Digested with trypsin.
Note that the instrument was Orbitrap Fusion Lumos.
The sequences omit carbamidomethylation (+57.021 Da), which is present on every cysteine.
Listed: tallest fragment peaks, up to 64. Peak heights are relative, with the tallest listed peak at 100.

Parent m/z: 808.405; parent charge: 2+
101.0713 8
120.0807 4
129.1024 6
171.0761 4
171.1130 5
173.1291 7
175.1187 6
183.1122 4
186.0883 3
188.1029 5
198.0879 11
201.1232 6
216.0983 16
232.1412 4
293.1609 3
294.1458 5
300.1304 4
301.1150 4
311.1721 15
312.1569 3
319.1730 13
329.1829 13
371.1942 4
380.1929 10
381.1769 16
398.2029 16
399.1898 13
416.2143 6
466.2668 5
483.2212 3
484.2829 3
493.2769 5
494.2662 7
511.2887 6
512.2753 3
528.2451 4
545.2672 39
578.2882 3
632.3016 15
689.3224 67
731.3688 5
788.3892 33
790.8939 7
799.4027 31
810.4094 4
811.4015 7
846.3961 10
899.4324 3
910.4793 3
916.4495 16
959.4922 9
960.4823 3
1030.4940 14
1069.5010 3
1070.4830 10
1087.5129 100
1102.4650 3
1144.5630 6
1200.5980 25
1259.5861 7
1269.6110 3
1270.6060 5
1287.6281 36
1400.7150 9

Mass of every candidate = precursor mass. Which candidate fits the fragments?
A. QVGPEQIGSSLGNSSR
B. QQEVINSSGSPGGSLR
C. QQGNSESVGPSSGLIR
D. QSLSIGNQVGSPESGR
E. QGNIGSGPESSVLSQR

Final answer: D, QSLSIGNQVGSPESGR.

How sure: high, 99%
Identified fragments: 101.0713 is a1 | 171.1130 is internal-IG | 173.1291 is internal-SL-CO | 175.1187 is y1 | 183.1122 is internal-SL-H2O | 188.1029 is a2 | 198.0879 is b2-H2O | 201.1232 is internal-SL | 216.0983 is b2 | 232.1412 is y2 | 300.1304 is internal-GNQ | 311.1721 is b3-H2O | 312.1569 is b3-NH3 | 319.1730 is y3 | 329.1829 is b3 | 398.2029 is b4-H2O | 399.1898 is b4-NH3 | 416.2143 is b4 | 511.2887 is b5-H2O | 512.2753 is b5-NH3 | 528.2451 is y5-NH3 | 545.2672 is y5 | 632.3016 is y6 | 689.3224 is y7 | 788.3892 is y8 | 799.4027 is prec-H2O++ | 810.4094 is b8-H2O | 811.4015 is b8-NH3 | 916.4495 is y9 | 1030.4940 is y10 | 1069.5010 is y11-H2O | 1070.4830 is y11-NH3 | 1087.5129 is y11 | 1200.5980 is y12 | 1269.6110 is y13-H2O | 1270.6060 is y13-NH3 | 1287.6281 is y13 | 1400.7150 is y14